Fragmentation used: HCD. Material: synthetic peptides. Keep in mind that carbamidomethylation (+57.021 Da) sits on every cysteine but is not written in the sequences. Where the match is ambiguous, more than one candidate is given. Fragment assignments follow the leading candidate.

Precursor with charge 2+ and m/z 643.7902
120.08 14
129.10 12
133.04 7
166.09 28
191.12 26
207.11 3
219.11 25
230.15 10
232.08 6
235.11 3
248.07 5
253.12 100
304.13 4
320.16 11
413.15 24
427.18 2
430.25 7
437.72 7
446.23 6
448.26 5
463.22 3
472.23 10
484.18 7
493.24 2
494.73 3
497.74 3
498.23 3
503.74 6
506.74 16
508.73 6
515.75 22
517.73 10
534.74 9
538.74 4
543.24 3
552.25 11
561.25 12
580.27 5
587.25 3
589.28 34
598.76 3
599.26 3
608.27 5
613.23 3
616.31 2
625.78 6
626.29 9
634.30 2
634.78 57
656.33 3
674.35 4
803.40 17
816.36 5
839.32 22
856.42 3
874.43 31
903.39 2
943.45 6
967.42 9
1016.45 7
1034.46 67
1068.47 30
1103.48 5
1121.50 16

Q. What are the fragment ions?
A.
m/z 166.09: y1+
m/z 253.12: y2+
m/z 413.15: y3+
m/z 484.18: y4+
m/z 613.23: y5+
m/z 839.32: y7+
m/z 967.42: y8+
m/z 1068.47: y9+
m/z 534.74: y9++
m/z 608.27: y10++
m/z 219.11: b2+
m/z 320.16: b3+
m/z 448.26: b4+
m/z 674.35: b6+
m/z 803.40: b7+
m/z 874.43: b8+
m/z 437.72: b8++
m/z 1034.46: b9+
m/z 517.73: b9++
m/z 1121.50: b10+
m/z 561.25: b10++
m/z 235.11: y2-H2O+
m/z 599.26: y10-H2O++
m/z 430.25: b4-H2O+
m/z 856.42: b8-H2O+
m/z 1016.45: b9-H2O+
m/z 508.73: b9-H2O++
m/z 1103.48: b10-H2O+
m/z 552.25: b10-H2O++
m/z 191.12: a2+
m/z 634.78: p-H2O++
m/z 230.15: internal TK
m/z 232.08: internal AC
m/z 248.07: internal CS
m/z 427.18: internal PEEA
m/z 120.08: immonium F
m/z 133.04: immonium C(cam)

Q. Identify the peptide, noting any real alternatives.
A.
#1 AFTKPEEACSF	confident, 99%

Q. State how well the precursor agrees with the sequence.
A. Compared with the calculated m/z (643.7897), the error amounts to +0.7 ppm.

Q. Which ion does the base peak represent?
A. The peak at m/z 253.12 is assigned to y2+, which represents the last 2 residues (SF), charge 1+.